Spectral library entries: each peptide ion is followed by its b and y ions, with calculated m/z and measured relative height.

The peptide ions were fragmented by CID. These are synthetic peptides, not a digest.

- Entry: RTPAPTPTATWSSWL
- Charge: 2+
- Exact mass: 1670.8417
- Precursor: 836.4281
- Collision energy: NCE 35
# Peak m/z|Relative|Annotation
258.156|3.5|b2
318.181|22.8|y2
355.209|1.2|b3
361.203|1.8|b7²⁺
405.213|6.0|y3
426.246|24.6|b4
447.246|1.3|b9²⁺
492.245|8.3|y4
523.299|3.8|b5
624.346|45.2|b6
634.325|7.0|b12²⁺
677.841|23.5|b13²⁺
678.325|24.0|y5
721.399|7.6|b7
770.881|100.0|b14²⁺
779.372|32.3|y6
822.447|15.5|b8
850.409|1.3|y7
893.484|26.6|b9
951.457|2.6|y8
994.532|27.3|b10
1048.510|43.8|y9
1180.611|39.0|b11
1246.610|22.9|y11
1267.643|27.6|b12
1317.647|2.1|y12
1354.675|44.4|b13
1414.700|13.2|y13
1515.748|2.3|y14
1540.754|0.4|b14

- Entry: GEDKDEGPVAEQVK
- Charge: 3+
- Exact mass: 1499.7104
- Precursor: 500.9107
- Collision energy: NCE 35
# Peak m/z|Relative|Annotation
147.113|1.7|y1
187.071|8.6|b2
246.181|3.1|y2
252.145|0.4|y4²⁺
287.663|4.6|y5²⁺
302.098|2.3|b3
337.198|1.9|y6²⁺
366.146|4.6|b7²⁺
374.240|4.5|y3
385.724|51.6|y7²⁺
414.235|40.8|y8²⁺
414.672|40.8|b8²⁺
430.193|4.0|b4
464.206|37.7|b9²⁺
478.756|1.2|y9²⁺
503.282|0.9|y4
536.269|0.5|y10²⁺
545.220|5.1|b5
564.246|3.2|b11²⁺
574.320|100.0|y5
600.317|6.5|y11²⁺
628.276|3.7|b12²⁺
657.830|55.3|y12²⁺
673.388|21.7|y6
674.263|16.9|b6
677.810|16.6|b13²⁺
722.352|0.1|y13²⁺
731.284|36.5|b7
770.441|4.8|y7
827.462|1.1|y8
828.337|0.4|b8
927.405|3.9|b9
956.505|0.1|y9
998.443|0.5|b10

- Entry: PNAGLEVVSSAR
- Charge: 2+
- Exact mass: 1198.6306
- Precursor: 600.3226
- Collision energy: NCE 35
# Peak m/z|Relative|Annotation
175.119|0.8|y1
212.103|23.7|b2
246.156|1.9|y2
283.140|18.9|b3
309.682|0.2|y6²⁺
333.188|10.6|y3
340.162|7.4|b4
420.220|40.7|y4
453.246|20.2|b5
459.256|0.4|y9²⁺
519.289|56.3|y5
551.796|3.6|y11²⁺
582.288|31.8|b6
618.357|53.0|y6
681.357|19.3|b7
747.400|100.0|y7
780.425|14.5|b8
860.484|21.3|y8
867.457|4.2|b9
917.505|65.1|y9
954.489|1.3|b10
988.542|65.8|y10
1025.526|0.9|b11
1102.585|14.3|y11

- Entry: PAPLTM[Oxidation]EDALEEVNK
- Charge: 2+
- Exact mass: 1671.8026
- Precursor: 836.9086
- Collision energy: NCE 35
# Peak m/z|Relative|Annotation
261.156|1.2|y2
266.150|0.2|b3
360.224|1.3|y3
379.234|0.9|b4
459.232|0.3|y8²⁺
480.282|0.5|b5
489.267|3.1|y4
597.271|0.1|y10²⁺
618.309|3.0|y5
627.317|0.6|b6
647.795|1.6|y11²⁺
704.337|0.8|y12²⁺
731.393|2.0|y6
752.864|100.0|y13²⁺
756.360|1.8|b7
788.382|4.7|y14²⁺
802.430|4.2|y7
871.387|2.2|b8
917.457|2.9|y8
942.424|1.1|b9
1046.500|3.3|y9
1055.508|1.8|b10
1184.550|2.3|b11
1193.535|3.4|y10
1294.583|6.1|y11
1313.593|1.7|b12
1407.667|0.7|y12
1412.661|1.7|b13
1504.720|2.5|y13
1526.704|0.5|b14
1575.757|0.1|y14

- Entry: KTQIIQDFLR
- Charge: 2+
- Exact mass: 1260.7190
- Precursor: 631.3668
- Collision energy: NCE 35
# Peak m/z|Relative|Annotation
230.150|14.9|b2
288.203|5.3|y2
356.721|0.3|b6²⁺
358.208|3.9|b3
396.224|0.8|y6²⁺
435.271|72.3|y3
452.766|0.5|y7²⁺
471.293|10.6|b4
516.795|1.4|y8²⁺
550.298|25.6|y4
567.319|15.6|y9²⁺
584.377|14.7|b5
678.357|56.4|y5
712.435|4.8|b6
791.441|100.0|y6
827.462|51.6|b7
904.525|70.0|y7
974.531|4.4|b8
1032.584|58.3|y8
1087.615|9.3|b9
1133.631|88.6|y9

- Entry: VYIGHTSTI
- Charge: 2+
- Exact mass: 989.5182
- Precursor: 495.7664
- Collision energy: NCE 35
# Peak m/z|Relative|Annotation
233.150|7.2|y2
263.139|41.9|b2
308.158|0.5|y6²⁺
320.182|0.8|y3
336.179|0.2|b6²⁺
364.701|9.1|y7²⁺
376.223|6.3|b3
421.229|7.8|y4
430.219|36.0|b8²⁺
433.245|1.0|b4
446.232|5.5|y8²⁺
558.288|1.7|y5
570.303|4.0|b5
615.310|24.9|y6
671.351|2.2|b6
728.394|100.0|y7
758.383|6.2|b7
859.431|22.9|b8
891.457|6.5|y8

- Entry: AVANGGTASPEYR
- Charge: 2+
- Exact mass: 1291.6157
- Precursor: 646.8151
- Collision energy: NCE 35
# Peak m/z|Relative|Annotation
242.150|4.8|b3
338.182|23.2|y2
356.193|6.7|b4
361.677|0.1|y6²⁺
412.201|0.5|y7²⁺
413.214|4.8|b5
440.712|0.3|y8²⁺
467.225|2.7|y3
469.222|0.6|y9²⁺
470.236|3.1|b6
526.244|12.3|y10²⁺
561.762|47.1|y11²⁺
564.278|100.0|y4
571.283|7.1|b7
611.297|3.4|y12²⁺
651.310|25.3|y5
722.347|61.5|y6
729.353|17.8|b9
823.394|25.2|y7
826.405|0.7|b10
880.416|26.8|y8
937.437|35.4|y9
955.448|6.0|b11
1051.480|18.1|y10
1118.511|3.1|b12
1122.517|12.1|y11

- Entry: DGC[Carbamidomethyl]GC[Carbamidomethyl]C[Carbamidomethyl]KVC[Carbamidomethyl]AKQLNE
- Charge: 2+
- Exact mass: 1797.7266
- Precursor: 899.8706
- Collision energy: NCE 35
# Peak m/z|Relative|Annotation
262.103|0.8|y2
333.086|2.0|b3
375.187|1.7|y3
390.108|1.7|b4
431.708|0.9|y7²⁺
469.170|2.4|b8²⁺
481.242|0.4|y8²⁺
503.246|5.9|y4
545.290|0.6|y9²⁺
549.185|1.7|b9²⁺
550.138|2.4|b5
625.305|2.6|y10²⁺
631.341|8.4|y5
648.751|2.1|b11²⁺
702.378|10.9|y6
705.320|3.6|y11²⁺
710.169|5.4|b6
712.781|18.7|b12²⁺
733.831|7.5|y12²⁺
769.323|32.2|b13²⁺
813.846|7.8|y13²⁺
826.344|54.7|b14²⁺
838.264|12.1|b7
842.357|100.0|y14²⁺
862.409|18.6|y7
937.332|17.2|b8
961.477|6.2|y8
1089.572|6.5|y9
1097.363|7.8|b9
1168.400|14.4|b10
1249.603|3.4|y10
1296.495|12.1|b11
1409.633|1.6|y11
1424.554|1.3|b12
1466.655|0.4|y12
1537.638|0.6|b13

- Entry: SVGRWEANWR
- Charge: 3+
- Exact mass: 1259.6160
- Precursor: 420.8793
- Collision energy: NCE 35
# Peak m/z|Relative|Annotation
175.119|0.2|y1
181.103|0.1|y2²⁺
187.108|5.6|b2
238.124|0.1|y3²⁺
244.129|0.2|b3
273.643|0.4|y4²⁺
293.658|0.1|b5²⁺
338.164|0.1|y5²⁺
358.180|1.6|b6²⁺
361.198|0.4|y2
393.698|1.0|b7²⁺
400.230|0.8|b4
450.720|0.1|b8²⁺
475.241|1.3|y3
509.254|0.4|y7²⁺
537.765|100.0|y8²⁺
543.759|0.1|b9²⁺
546.278|12.4|y4
586.310|0.3|b5
587.299|1.2|y9²⁺
675.321|0.1|y5
715.352|0.3|b6
786.389|0.1|b7
861.400|0.1|y6
900.432|0.1|b8

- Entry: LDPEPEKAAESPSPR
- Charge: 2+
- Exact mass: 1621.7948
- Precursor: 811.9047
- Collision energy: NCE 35
# Peak m/z|Relative|Annotation
229.118|0.1|b2
272.172|0.2|y2
326.171|0.1|b3
359.204|0.1|y3
372.188|0.1|y7²⁺
405.206|0.1|b7²⁺
455.214|0.6|b4
456.257|1.2|y4
471.754|1.1|y9²⁺
476.243|0.1|b9²⁺
536.275|0.1|y10²⁺
543.289|7.8|y5
552.266|0.1|b5
584.801|21.8|y11²⁺
649.323|0.6|y12²⁺
672.331|1.5|y6
676.322|0.1|b13²⁺
681.309|0.3|b6
697.849|100.0|y13²⁺
743.368|2.8|y7
755.363|1.0|y14²⁺
814.405|2.4|y8
880.441|0.5|b8
942.500|2.0|y9
951.478|0.3|b9
1071.543|0.4|y10
1080.521|2.7|b10
1167.553|0.2|b11
1168.596|8.3|y11
1297.638|0.3|y12
1351.638|0.1|b13
1394.691|0.3|y13
1448.690|0.1|b14
1509.718|0.1|y14